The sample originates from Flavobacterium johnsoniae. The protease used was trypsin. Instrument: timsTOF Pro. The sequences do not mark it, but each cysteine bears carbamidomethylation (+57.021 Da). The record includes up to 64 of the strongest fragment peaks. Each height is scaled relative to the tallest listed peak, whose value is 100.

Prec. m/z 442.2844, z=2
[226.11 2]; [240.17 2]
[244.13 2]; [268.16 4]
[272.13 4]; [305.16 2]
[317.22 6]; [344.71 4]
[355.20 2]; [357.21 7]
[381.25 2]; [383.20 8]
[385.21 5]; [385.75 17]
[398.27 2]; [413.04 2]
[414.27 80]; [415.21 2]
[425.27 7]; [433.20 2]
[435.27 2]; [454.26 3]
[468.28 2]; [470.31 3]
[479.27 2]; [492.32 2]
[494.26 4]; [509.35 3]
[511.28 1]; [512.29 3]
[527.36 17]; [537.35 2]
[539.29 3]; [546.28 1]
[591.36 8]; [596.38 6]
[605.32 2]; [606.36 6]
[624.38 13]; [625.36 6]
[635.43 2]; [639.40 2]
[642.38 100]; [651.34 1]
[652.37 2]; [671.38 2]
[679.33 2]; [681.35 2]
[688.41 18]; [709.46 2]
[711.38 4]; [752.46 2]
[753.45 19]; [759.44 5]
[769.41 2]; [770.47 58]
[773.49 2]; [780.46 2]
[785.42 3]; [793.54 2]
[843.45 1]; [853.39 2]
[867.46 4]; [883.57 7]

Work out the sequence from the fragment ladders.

The precursor has m/z 442.2844 and charge 2+, which gives a neutral mass of 882.554 Da.

y ladder as read from the C-terminus, with water plus a proton (19.018) as the base:
y ion 317.22: +298.20 = an open gap
y ion 414.27: +97.05 = P
y ion 527.36: +113.09 = L/I
y ion 642.38: +115.02 = D
y ion 770.47: +128.09 = K
Final y -> MH+: 113.09 = L/I

Starting from a proton (1.007), the b series reads from the N-terminus:
b ion 357.21: +356.20 = an open gap
b ion 470.31: +113.10 = L/I
b ion 624.38: +154.07 = maybe G + P; order not shown
Remainder from the last b ion to MH+ minus water: 241.17 = maybe K + L/I; order not shown

Across the two ladders, b 624.38 to the complement of y 317.22: 57.03 = G

These singly charged ions give only part of the sequence: LKDLPG<241.17>. L = Leu or Ile.

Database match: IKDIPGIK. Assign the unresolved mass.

The gap of 241.17 is IK, calculated 241.179.
Its calculated mass is 882.554 Da, and the precursor gives 882.554.

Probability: 0.99
Annotation: y3 = 317.22, b3 = 357.21, internal IPGI = 381.25, internal DIPG = 383.20, y7 2+ = 385.75, y4 = 414.27, b4 = 470.31, y5 = 527.36, a6 = 596.38, b6-H2O = 606.36, b6 = 624.38, y6-NH3 = 625.36, y6 = 642.38, y7-H2O = 752.46, y7-NH3 = 753.45, y7 = 770.47